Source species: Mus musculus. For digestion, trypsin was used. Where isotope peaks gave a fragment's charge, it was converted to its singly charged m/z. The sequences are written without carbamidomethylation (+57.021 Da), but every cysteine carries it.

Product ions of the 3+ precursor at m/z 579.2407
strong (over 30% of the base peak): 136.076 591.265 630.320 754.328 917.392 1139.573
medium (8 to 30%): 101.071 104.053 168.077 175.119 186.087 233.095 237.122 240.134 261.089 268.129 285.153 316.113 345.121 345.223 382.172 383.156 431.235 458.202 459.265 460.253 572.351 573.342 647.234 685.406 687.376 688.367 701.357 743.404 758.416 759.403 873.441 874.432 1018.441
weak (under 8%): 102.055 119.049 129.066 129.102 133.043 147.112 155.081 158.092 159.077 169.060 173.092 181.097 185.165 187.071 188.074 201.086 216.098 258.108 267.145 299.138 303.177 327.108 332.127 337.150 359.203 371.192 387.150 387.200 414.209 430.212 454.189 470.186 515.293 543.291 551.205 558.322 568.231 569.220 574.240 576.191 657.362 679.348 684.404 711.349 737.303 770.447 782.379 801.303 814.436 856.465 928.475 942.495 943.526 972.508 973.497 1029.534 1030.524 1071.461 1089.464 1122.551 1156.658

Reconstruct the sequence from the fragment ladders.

The precursor's neutral mass is 1734.700 Da, given m/z 579.2407 and charge 3+.

Beginning at water plus a proton (19.018), read the y ions from the C-terminus:
y1 175.119: +156.101 = R
y2 303.177: +128.058 = Q
y3 431.235: +128.058 = Q
y4 591.265: +160.030 = C(+57.02)
y5 754.328: +163.063 = Y
y6 917.392: +163.064 = Y
y7 1018.441: +101.049 = T
From the final y ion to the whole peptide (MH+): 717.27 = a stretch of undetermined residues

Starting from a proton (1.007), the b series reads from the N-terminus:
b2 261.089: +260.082 = a gap, perhaps E + M
b3 332.127: +71.038 = A
b5 576.191: +244.064 = a gap, perhaps D + E
b6 647.234: +71.043 = A

Between the cleavages of b 647.234 and y 1018.441, by the precursor mass: 71.04 = A

Putting the steps together: [gap 260.082]A[gap 244.064]AATYYCQQR. This is not a full sequence.

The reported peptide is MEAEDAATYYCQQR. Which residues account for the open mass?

- ME: calculated 260.083, observed 260.082
- ED: calculated 244.070, observed 244.064
Peptide mass: 1734.698 Da (calculated).

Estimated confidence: very high, 99%
Peak assignments: 101.071 -> imm Q, 102.055 -> imm E, 104.053 -> imm M, 133.043 -> imm C(cam), 136.076 -> imm Y, 158.092 -> y1-NH3, 175.119 -> y1, 233.095 -> a2, 258.108 -> int(DAA), 261.089 -> b2, 303.177 -> y2, 316.113 -> int(AED), 332.127 -> b3, 387.150 -> int(AEDA), 414.209 -> y3-NH3, 431.235 -> y3, 574.240 -> y4-NH3, 576.191 -> b5, 591.265 -> y4, 647.234 -> b6, 737.303 -> y5-NH3, 754.328 -> y5, 801.303 -> b8-H2O, 917.392 -> y6, 1018.441 -> y7, 1071.461 -> y8-H2O